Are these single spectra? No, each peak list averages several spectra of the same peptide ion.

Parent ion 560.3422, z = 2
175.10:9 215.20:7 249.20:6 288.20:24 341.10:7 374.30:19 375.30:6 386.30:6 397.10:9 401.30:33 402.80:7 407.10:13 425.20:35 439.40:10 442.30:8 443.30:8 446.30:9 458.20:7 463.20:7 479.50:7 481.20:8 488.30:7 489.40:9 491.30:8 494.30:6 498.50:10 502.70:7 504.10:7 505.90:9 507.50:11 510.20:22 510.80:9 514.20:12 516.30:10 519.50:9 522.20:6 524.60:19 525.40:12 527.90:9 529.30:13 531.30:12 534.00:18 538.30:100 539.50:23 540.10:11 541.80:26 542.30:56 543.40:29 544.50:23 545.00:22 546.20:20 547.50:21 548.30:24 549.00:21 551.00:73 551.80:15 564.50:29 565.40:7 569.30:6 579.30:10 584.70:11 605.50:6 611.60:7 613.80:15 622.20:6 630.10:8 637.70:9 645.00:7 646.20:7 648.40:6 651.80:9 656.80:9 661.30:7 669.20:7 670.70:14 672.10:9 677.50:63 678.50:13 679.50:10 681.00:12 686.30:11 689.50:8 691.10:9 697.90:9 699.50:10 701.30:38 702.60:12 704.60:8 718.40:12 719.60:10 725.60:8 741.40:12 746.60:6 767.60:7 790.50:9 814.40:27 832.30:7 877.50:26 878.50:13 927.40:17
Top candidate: EISLIYLLR
Match confidence: confident
Modified residues: none; Elemental formula: C53H90N12O14; Theoretical neutral mass: 1118.6699 Da; Share of listed intensity explained: 36%; Stretches of unproven order: E1-I2
Assigned peaks: 538.30: b5-H2O, 551.00: parent-H2O++, 677.50: y5, 701.30: b6-H2O, 425.20: b4-H2O, 401.30: y3, 564.50: y4, 814.40: b7-H2O, 877.50: y7, 288.20: y2, 678.50: y5 isotope, 878.50: y7 isotope, 439.40: y7++, 790.50: y6, 175.10: y1, 443.30: b4, 832.30: b7, 215.20: a2, 565.40: y4 isotope

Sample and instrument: The sample derives from Schizosaccharomyces pombe. Tandem mass spectra were obtained by CID. MS2 resolution: low (0.5 m/z tolerance).